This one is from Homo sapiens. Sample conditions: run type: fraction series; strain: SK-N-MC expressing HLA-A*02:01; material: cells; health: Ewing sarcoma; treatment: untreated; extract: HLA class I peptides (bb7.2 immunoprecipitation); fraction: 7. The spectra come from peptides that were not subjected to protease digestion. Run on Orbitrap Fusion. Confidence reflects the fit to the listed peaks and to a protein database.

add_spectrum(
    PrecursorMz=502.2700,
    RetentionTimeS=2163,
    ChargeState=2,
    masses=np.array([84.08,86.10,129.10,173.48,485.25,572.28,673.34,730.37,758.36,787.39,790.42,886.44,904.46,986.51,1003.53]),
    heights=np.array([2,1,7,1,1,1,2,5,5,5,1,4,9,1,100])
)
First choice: VNDRSWKV (strong)
Mods: none; Chemical formula: C44H70N14O13; Monoisotopic mass: 1002.5247 Da; Precursor mass error: +0.8 ppm; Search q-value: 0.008; Protein: Protein MIX23 (MIX23, Q4VC31); Location: 122-129; Precursor neutral mass: 1002.525 Da; Stretches of unproven order: D3-R4, K7-V8
Assignments:
1003.53	precursor
904.46	y7
758.36	b6
730.37	a6
485.25	b4
790.42	y6
572.28	b5